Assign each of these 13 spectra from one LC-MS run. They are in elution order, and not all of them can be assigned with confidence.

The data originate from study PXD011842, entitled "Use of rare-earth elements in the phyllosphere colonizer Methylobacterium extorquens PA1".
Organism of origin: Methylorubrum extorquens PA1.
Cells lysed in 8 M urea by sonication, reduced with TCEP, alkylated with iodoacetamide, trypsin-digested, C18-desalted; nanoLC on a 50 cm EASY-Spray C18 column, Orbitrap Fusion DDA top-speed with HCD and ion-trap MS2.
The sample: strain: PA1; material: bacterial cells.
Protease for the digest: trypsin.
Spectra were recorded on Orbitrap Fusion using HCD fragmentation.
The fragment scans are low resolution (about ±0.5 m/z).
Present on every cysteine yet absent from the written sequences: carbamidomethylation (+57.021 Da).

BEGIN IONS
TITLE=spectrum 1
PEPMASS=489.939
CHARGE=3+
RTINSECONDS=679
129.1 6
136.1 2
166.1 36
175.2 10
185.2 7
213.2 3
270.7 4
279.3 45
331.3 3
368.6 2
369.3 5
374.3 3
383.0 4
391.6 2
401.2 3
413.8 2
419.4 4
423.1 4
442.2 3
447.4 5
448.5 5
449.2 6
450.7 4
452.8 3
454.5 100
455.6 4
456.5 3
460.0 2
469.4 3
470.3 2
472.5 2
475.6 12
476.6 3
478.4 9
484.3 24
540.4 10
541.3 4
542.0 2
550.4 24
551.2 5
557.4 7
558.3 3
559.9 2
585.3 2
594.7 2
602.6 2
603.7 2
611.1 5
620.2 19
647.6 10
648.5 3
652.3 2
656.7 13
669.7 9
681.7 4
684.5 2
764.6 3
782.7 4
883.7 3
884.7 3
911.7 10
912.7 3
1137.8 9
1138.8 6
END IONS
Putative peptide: IVRPASGTEPERR (confidence 0.99)
Mods: none; Elemental formula: C61H106N22O20; Residues the ladder does not order: I1-V2, P4-E9, P10-E11
Peak annotations: 279.3 (y4^2+) | 166.1 (y2^2+) | 484.3 (precursor-H2O^3+) | 550.4 (y10^2+) | 620.2 (y11-NH3^2+) | 911.7 (b9) | 175.2 (y1) | 540.4 (y4-NH3) | 647.6 (b12^2+) | 1137.8 (b11) | 557.4 (y4) | 1138.8 (b11 13C) | 369.3 (b3) | 912.7 (b9 13C) | 213.2 (b2) | 558.3 (y4 13C) | 331.3 (y2)

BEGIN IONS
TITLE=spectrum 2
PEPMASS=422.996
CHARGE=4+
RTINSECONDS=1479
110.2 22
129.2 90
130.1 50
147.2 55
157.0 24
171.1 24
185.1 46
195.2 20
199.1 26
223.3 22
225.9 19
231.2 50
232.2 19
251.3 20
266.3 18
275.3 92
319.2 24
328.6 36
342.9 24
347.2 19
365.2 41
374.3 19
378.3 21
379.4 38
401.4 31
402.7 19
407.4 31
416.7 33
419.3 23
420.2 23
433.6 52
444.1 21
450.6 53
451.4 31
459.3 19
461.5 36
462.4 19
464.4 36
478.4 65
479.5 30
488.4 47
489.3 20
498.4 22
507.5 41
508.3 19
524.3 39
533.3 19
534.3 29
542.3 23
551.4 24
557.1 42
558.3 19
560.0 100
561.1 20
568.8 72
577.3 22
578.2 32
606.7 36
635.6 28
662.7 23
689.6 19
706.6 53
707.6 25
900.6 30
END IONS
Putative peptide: VKHIVVLGHATCGGIK (confidence 0.99)
Mods: only the fixed ones; Elemental formula: C75H129N23O19S; Residues the ladder does not order: V1-K2, G8-A10, G13-I15
Peak annotations: 129.2 (y1-H2O) | 478.4 (b4) | 147.2 (y1) | 706.6 (y7 or b14-H2O^2+) | 450.6 (y9^2+) | 488.4 (y14^3+) | 557.1 (y11^2+) | 507.5 (y10^2+) | 365.2 (b3) | 606.7 (y12^2+) | 578.2 (b11^2+) | 900.6 (y9) | 534.3 (y5) | 635.6 (y6) | 577.3 (b5) | 110.2 (imm. H) | 347.2 (b3-H2O) | 374.3 (y4)

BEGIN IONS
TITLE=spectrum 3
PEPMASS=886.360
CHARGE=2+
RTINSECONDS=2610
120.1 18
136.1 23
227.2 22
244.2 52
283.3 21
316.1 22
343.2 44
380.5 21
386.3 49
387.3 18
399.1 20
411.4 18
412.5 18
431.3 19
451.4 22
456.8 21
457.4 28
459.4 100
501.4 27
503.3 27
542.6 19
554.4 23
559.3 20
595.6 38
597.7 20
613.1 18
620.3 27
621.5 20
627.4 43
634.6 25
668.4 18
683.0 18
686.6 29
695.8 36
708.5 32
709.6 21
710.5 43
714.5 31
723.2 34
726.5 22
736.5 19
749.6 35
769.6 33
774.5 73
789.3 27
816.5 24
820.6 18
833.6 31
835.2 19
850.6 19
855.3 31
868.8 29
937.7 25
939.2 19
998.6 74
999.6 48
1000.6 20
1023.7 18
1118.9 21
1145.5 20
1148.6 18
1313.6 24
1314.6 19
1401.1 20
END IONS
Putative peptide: KDSGAPAM(+15.99)PGGGGMGGM(+15.99)DF (confidence 0.55); or KDSGAPAM(+15.99)PGGGGM(+15.99)GGMDF (confidence 0.35)
The doubt is over which residue is modified.
Peak annotations, taking the likeliest candidate: 459.4 (b5) | 998.6 (y11) | 774.5 (b8) | 244.2 (b2) | 999.6 (y11 13C) | 627.4 (b7) | 1313.6 (y14) | 227.2 (b2-NH3) | 1145.5 (y12) | 1314.6 (y14 13C) | 431.3 (a5) | 120.1 (imm. F)

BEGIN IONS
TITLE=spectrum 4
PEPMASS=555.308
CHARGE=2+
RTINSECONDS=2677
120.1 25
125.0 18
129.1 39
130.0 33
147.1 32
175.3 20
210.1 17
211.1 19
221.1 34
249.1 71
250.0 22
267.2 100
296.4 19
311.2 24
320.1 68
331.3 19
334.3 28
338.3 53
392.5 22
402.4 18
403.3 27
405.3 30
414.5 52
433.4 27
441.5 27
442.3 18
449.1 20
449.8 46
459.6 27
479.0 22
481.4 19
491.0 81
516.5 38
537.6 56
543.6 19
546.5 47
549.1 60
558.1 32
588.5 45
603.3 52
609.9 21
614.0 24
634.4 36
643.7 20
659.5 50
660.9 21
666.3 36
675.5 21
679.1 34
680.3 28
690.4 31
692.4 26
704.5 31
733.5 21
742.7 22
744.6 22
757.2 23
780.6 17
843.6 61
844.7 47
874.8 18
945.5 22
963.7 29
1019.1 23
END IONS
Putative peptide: EHALAWAIAK (confidence 0.99)
Mods: none; Elemental formula: C52H80N14O13; Residues the ladder does not order: I8-A9
Peak annotations: 267.2 (b2) | 491.0 (y9^2+) | 843.6 (y8) | 338.3 (b3) | 659.5 (y6) | 546.5 (precursor-H2O^2+) | 588.5 (y5) | 129.1 (y1-H2O) | 147.1 (y1) | 690.4 (b6-H2O) | 963.7 (b9 or y9-NH3) | 433.4 (b4-H2O) | 945.5 (b9-H2O) | 331.3 (y3) | 402.4 (y4)

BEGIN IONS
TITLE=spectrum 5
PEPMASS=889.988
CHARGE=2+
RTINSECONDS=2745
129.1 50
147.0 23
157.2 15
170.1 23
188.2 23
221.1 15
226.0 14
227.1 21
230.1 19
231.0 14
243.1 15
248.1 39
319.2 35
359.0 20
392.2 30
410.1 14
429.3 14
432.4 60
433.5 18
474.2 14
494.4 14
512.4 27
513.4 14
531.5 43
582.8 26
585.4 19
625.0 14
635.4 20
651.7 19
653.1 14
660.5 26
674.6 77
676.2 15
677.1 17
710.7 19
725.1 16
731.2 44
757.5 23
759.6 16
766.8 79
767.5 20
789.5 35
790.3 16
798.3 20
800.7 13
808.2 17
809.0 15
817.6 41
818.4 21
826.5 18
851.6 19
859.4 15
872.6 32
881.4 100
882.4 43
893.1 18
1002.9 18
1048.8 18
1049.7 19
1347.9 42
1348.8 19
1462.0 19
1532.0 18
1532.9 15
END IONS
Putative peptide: ALKDYADRDSIVLATK (confidence 0.99)
Mods: none; Elemental formula: C78H131N21O26; Residues the ladder does not order: A1-L2, K3-D7, R8-I11
Peak annotations: 881.4 (precursor-H2O^2+) | 766.8 (b14^2+) | 674.6 (b12^2+) | 432.4 (y4) | 129.1 (y1-H2O) | 731.2 (b13^2+ or y7) | 531.5 (y5) | 1347.9 (b12) | 248.1 (y2) | 319.2 (y3) | 147.0 (y1) | 798.3 (y14^2+) | 230.1 (y2-H2O) | 1348.8 (b12 13C) | 1532.0 (b14) | 433.5 (y4 13C) | 1002.9 (y9) | 157.2 (a2) | 1532.9 (b14 13C) | 625.0 (b11^2+) | 410.1 (b4-H2O)

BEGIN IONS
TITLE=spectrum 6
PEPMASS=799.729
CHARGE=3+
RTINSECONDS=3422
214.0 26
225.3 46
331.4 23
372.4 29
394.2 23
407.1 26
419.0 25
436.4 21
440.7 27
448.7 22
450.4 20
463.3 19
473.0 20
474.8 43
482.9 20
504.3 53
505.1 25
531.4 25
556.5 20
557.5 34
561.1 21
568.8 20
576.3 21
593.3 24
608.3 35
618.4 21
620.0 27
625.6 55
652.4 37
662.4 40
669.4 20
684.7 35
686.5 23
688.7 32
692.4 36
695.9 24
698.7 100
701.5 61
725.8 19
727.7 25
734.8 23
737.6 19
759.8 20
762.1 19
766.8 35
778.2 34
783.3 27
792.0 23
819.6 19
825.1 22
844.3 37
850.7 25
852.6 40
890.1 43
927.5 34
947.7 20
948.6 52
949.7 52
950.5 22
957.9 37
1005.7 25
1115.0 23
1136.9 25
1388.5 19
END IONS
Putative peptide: FM(+15.99)TVRVEQLEAEPSAMMQKR (confidence 0.85); or another sequence or form (confidence 0.15)
Mods: oxidation on M2; Elemental formula: C101H169N29O32S3; Residues the ladder does not order: F1-E7, A11-E12, P13-R20
Peak annotations: 625.6 (b10^2+) | 504.3 (b8^2+) | 948.6 (y8) | 474.8 (y8^2+) | 695.9 (y12^2+) | 561.1 (b9^2+) | 759.8 (y13^2+) | 725.8 (b12^2+)

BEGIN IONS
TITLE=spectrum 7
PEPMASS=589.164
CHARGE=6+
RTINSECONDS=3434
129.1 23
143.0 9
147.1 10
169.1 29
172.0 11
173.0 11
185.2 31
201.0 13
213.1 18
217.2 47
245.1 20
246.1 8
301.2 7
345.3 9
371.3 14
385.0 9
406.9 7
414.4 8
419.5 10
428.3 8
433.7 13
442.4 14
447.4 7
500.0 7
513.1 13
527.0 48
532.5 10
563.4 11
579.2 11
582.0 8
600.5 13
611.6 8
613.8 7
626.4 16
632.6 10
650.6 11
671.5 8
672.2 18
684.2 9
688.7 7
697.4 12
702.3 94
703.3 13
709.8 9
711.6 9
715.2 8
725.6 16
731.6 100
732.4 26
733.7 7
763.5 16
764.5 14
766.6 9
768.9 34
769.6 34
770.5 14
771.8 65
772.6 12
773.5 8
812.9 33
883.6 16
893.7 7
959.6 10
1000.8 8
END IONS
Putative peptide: LVKPSGETAVLMISPPRPDGPPVKDGKPYSAVVK (confidence 0.90)
Mods: none; Elemental formula: C160H265N41O46S; Residues the ladder does not order: L1-V2, K3-E7, V10-M12, I13-S14, P15-D19, G20-P21, P22-K24, D25-K27, P28-A31
Peak annotations: 702.3 (y20^3+) | 771.8 (y15^2+) | 768.9 (y22^3+) | 185.2 (a2) | 129.1 (y1-H2O) | 213.1 (b2) | 763.5 (y7) | 883.6 (b9) | 442.4 (b9^2+) | 147.1 (y1) | 532.5 (y10^2+) | 711.6 (b7) | 345.3 (y3) | 715.2 (b21^3+) | 613.8 (b12^2+) | 406.9 (b8^2+)

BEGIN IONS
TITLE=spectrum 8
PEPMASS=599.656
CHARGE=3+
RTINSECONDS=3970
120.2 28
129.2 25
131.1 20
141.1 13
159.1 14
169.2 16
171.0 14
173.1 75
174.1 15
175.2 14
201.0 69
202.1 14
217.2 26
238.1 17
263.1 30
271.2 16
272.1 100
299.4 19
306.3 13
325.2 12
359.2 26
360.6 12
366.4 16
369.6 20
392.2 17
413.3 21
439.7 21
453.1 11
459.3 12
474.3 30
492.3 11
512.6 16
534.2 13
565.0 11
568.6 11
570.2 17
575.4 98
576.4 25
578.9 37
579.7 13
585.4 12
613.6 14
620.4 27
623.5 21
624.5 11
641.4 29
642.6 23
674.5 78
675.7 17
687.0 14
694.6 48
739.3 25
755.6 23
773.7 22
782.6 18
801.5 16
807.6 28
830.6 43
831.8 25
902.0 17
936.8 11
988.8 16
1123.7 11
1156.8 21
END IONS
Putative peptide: AEAAGAGLPASAGVVTDIAR (confidence 0.99)
Mods: none; Elemental formula: C76H129N23O27; Residues the ladder does not order: A1-E2, A4-L8, P9-A12, I18-R20
Peak annotations: 272.1 (b3) | 575.4 (y5) | 674.5 (y6) | 173.1 (a2) | 201.0 (b2) | 830.6 (y8) | 578.9 (y12^2+) | 474.3 (y4) | 641.4 (b8) | 359.2 (y3) | 831.8 (y8 13C) | 576.4 (y5 13C) | 773.7 (y7) | 1156.8 (y12) | 675.7 (y6 13C) | 325.2 (b4-H2O) | 1123.7 (b14)

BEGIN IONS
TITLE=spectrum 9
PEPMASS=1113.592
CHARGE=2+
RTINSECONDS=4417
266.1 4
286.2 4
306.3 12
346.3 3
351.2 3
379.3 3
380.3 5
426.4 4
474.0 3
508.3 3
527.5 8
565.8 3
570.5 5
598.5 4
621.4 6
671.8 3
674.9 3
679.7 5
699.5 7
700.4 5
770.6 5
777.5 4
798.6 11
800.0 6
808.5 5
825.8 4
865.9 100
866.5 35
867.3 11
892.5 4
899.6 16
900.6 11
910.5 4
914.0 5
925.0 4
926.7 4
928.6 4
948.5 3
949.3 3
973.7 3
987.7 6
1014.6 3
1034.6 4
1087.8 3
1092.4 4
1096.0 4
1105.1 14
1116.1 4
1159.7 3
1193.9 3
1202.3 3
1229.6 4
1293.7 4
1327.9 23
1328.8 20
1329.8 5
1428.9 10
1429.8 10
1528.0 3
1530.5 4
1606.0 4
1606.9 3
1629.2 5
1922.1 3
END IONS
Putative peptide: KGEVLATVTPPVQAVDLSDMR (confidence 0.90)
Mods: none; Elemental formula: C96H164N26O32S; Residues the ladder does not order: K1-L5, P10-V12, Q13-D16, S18-D19, M20-R21
Peak annotations: 1327.9 (y12) | 1328.8 (y12 13C) | 899.6 (b9) | 306.3 (y2) | 798.6 (b8) | 900.6 (b9 13C) | 1429.8 (y13 13C) | 1428.9 (y13) | 527.5 (b5) | 699.5 (b7) | 621.4 (y5) | 570.5 (a6) | 770.6 (a8) | 598.5 (b6) | 1034.6 (y9) | 1606.0 (b16) | 1528.0 (y14) | 508.3 (y4) | 1606.9 (b16 13C)

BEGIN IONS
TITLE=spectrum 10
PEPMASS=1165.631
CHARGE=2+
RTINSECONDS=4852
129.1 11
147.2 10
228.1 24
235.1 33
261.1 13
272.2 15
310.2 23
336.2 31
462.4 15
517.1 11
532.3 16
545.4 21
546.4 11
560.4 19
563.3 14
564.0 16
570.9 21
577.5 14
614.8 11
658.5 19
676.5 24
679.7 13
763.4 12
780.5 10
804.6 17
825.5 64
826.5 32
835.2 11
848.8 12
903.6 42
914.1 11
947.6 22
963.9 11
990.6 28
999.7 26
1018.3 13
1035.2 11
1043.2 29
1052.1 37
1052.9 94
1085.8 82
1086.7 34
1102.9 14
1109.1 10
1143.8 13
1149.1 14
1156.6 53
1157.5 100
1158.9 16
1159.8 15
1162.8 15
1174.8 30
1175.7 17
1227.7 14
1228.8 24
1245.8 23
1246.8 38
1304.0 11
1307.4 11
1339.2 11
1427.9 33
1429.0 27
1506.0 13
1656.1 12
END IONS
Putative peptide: INPHTIQVSLAAPYPGTFLYK (confidence 0.99)
Mods: none; Elemental formula: C111H168N26O29; Residues the ladder does not order: P3-H4, P13-Y14, P15-L19
Peak annotations: 1085.8 (y9) | 825.5 (y7) | 903.6 (b8) | 1052.1 (y19^2+) | 1086.7 (y9 13C) | 1427.9 (y13) | 826.5 (y7 13C) | 1174.8 (b11) | 990.6 (b9) | 1429.0 (y13 13C) | 228.1 (b2) | 676.5 (b6) | 1228.8 (b12-NH3) | 310.2 (y2) | 1245.8 (b12) | 545.4 (b5-H2O) | 658.5 (b6-H2O) | 804.6 (b7) | 1175.7 (b11 13C) | 462.4 (b4) | 1227.7 (y11) | 563.3 (b5) | 1506.0 (b14) | 129.1 (y1-H2O) | 1109.1 (y20^2+) | 147.2 (y1)

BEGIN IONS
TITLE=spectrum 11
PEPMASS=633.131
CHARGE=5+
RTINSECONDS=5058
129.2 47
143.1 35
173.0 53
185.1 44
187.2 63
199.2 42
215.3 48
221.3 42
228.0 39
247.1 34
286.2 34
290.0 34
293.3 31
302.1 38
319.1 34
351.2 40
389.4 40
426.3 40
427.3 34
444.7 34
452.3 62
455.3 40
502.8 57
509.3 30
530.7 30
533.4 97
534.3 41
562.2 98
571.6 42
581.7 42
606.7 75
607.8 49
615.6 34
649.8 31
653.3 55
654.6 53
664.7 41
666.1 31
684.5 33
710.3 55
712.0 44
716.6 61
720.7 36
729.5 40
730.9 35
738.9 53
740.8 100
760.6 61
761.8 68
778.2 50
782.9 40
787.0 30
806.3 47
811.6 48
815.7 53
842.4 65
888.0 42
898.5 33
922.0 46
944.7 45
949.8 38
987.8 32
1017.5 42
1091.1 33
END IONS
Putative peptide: AAEAVEIVSIGDAAEIRDSVPGAEFAPHLAR (confidence 0.90)
Mods: none; Elemental formula: C138H221N39O46; Residues the ladder does not order: E3-I7, V8-S19, V20-E24, F25-R31
Peak annotations: 811.6 (y7) | 949.8 (b19^2+) | 143.1 (b2) | 684.5 (b7)

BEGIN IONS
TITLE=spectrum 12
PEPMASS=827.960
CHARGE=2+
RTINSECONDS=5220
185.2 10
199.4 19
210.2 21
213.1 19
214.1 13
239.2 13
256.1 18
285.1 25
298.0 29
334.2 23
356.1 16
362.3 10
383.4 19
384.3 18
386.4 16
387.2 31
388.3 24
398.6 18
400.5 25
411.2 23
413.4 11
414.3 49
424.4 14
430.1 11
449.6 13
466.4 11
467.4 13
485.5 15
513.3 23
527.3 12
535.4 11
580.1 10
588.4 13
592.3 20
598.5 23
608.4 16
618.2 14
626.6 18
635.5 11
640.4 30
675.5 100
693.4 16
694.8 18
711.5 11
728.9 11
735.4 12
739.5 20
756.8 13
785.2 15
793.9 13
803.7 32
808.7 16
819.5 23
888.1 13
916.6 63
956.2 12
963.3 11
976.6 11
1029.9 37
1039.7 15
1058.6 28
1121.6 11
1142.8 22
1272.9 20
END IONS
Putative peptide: AEGGVVLILQSAEAAAR (confidence 0.99)
Mods: none; Elemental formula: C71H123N21O24; Residues the ladder does not order: A1-V5, A12-R17
Peak annotations: 675.5 (y7) | 916.6 (y9) | 414.3 (b5) | 1029.9 (y10) | 803.7 (y8) | 598.5 (a7) | 513.3 (b6) | 1142.8 (y11) | 739.5 (b8) | 626.6 (b7) | 386.4 (a5) | 1039.7 (a11) | 485.5 (a6) | 588.4 (y6) | 711.5 (a8)

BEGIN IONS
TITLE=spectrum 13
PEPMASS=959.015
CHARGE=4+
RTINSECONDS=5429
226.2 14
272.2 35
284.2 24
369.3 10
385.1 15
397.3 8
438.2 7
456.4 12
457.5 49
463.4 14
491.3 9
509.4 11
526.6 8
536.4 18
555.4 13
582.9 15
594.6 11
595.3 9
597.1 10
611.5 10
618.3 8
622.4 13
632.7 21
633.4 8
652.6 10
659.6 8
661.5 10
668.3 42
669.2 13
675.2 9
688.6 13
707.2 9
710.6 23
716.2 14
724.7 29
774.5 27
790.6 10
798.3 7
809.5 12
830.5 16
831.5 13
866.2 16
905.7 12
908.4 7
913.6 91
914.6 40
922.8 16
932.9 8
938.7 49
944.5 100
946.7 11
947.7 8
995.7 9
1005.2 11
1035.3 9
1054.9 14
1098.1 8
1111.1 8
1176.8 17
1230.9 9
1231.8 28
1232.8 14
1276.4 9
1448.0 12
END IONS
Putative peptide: VRPQNTLPTANAALPADIPGAPADPLASTVPQMTAIPR (confidence 0.90)
Mods: none; Elemental formula: C168H278N48O52S; Residues the ladder does not order: V1-N5, T6-L7, P8-N11, P15-D17, P19-A21, P22-D24, P25-V30, P31-Q32, M33-T34, P37-R38
Peak annotations: 913.6 (y8) | 457.5 (y8^2+) | 668.3 (b13^2+) | 914.6 (y8 13C) | 272.2 (y2) | 724.7 (b14^2+) | 632.7 (b12^2+) | 1176.8 (b24^2+) | 866.2 (b17^2+) | 922.8 (b18^2+) | 385.1 (y3) | 463.4 (b4-H2O) | 688.6 (y6) | 456.4 (y4) | 1448.0 (b14) | 809.5 (b7) | 597.1 (b11^2+) | 1035.3 (b21^2+) | 595.3 (b5) | 995.7 (y20^2+) | 798.3 (y7-H2O) | 438.2 (y4-H2O)